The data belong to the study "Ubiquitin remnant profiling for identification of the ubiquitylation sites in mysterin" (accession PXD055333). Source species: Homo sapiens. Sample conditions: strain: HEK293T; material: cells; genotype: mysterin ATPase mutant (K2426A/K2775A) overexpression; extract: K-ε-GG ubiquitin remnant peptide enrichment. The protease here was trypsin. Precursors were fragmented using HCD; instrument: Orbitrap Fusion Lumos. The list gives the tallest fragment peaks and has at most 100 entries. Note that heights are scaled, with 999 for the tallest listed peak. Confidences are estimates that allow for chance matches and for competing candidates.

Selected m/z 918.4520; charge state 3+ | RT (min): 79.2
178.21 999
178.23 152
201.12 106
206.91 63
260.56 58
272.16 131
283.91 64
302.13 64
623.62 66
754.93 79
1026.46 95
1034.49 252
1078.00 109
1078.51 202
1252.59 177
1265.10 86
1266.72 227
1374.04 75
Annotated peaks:
| m/z | ion |
|---|---|
| 1252.59 | y10 |
| 1034.49 | y18 2+ |
| 1078.00 | y19 2+ +S |
| 201.12 | b2 +SL |
| 272.16 | b3 +A |
| 1078.51 | y19 2+ M+1 |
Peptide matches:
* SLAIDVSPGFDASQLSSEC[Carbamidomethyl]K[GG]ATLSR | 60%